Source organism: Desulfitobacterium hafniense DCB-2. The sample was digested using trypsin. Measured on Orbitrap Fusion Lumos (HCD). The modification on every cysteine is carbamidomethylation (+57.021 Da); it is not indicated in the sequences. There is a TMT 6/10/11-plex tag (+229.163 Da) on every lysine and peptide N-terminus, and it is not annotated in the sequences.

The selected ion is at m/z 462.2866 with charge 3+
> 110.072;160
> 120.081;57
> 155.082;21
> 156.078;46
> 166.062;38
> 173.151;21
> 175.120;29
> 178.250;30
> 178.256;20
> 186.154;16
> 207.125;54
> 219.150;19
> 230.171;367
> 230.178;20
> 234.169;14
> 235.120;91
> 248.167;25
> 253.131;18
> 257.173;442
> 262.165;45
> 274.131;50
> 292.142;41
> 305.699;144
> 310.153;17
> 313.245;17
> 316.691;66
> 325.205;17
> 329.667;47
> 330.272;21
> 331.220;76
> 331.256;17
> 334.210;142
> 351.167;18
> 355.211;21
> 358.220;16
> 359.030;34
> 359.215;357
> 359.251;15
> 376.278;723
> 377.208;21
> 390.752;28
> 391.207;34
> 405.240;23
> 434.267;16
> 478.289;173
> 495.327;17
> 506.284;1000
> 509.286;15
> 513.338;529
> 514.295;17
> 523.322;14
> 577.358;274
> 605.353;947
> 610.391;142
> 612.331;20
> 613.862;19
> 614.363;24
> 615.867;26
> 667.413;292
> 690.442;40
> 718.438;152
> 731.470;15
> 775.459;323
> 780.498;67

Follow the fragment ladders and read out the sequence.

The precursor ion at m/z 462.2866 carries charge 3+, so its neutral mass is 1383.838 Da.

The y ions, taken from the C-terminus, build up from water plus a proton (19.018):
y1 376.278: +357.260 = K(+229.16)
y2 513.338: +137.060 = H
y3 610.391: +97.053 = P
y4 667.413: +57.022 = G
y5 780.498: +113.085 = L/I
Whole peptide (MH+) minus the last y ion: 604.35 = an unresolved gap

Beginning at a proton (1.007), read the b ions from the N-terminus:
b1 359.215: +358.208 = E with the terminal +229.16
b2 506.284: +147.069 = F
b3 605.353: +99.069 = V
b4 718.438: +113.085 = L/I
b5 775.459: +57.021 = G
Remaining mass between the last b ion and MH+ - H2O: 591.38 = an unresolved gap

The spectrum matches EFVIGPHK, whose calculated mass is 1383.828 Da. The ladders do not distinguish L from I.

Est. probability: 99%
Annotation: 376.278 = y1, 513.338 = y2, 257.173 = y2 2+, 610.391 = y3, 305.699 = y3 2+, 667.413 = y4, 334.210 = y4 2+, 780.498 = y5, 390.752 = y5 2+, 359.215 = b1, 506.284 = b2, 605.353 = b3, 718.438 = b4, 775.459 = b5, 359.251 = y1-NH3, 495.327 = y2-H2O, 331.220 = a1, 478.289 = a2, 577.358 = a3, 690.442 = a4, 155.082 = int(GP), 207.125 = int(PH-CO), 235.120 = int(PH), 292.142 = int(GPH), 110.072 = imm H, 120.081 = imm F, 230.171 = tag ion